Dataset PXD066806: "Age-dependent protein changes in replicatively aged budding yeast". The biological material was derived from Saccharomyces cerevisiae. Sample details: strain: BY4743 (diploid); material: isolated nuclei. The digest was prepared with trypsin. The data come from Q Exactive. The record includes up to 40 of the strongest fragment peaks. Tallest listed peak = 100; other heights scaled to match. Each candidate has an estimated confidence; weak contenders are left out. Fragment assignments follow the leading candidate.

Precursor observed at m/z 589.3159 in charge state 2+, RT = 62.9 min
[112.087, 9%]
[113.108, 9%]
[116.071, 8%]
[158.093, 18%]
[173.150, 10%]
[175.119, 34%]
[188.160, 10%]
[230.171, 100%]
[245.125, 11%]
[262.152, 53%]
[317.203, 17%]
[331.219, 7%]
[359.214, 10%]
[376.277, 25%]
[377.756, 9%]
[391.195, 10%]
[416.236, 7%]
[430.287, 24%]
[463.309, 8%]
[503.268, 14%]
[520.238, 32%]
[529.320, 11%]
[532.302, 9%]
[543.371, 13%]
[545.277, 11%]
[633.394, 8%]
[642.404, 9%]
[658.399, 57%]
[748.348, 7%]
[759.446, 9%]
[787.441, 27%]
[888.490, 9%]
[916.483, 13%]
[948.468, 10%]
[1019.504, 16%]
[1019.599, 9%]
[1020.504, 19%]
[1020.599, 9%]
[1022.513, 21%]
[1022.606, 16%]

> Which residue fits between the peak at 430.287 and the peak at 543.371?
The spacing of 113.084 matches leucine or isoleucine (L/I), whose residue mass is 113.084.

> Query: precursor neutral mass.
Result 1176.617 Da; calc: (m/z − 1.00728) × 2.

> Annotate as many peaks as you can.
y(1) +R 175.119 | y(2) +S 262.152 | y(3) +E 391.195 | y(4) +E 520.238 | y(6) +LD 748.348 | b(1) +[TMT6plex]-S 317.203 | b(2) +L 430.287 | b(3) +L 543.371 | b(4) +D 658.399 | b(5) +E 787.441 | b(6) +E 916.483 | y(1)-NH3 158.093 | y(2)-NH3 245.125 | a(5) 759.446 | a(6) 888.490 | imm R-NH3 112.087 | tag ion 230.171

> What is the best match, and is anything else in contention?
[TMT6plex]-SLLDEESR - 0.99

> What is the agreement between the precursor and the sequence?
Theoretical m/z = 589.3167, thus error = -1.4 ppm.

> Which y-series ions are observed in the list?
y1, y2, y3, y4 and y6.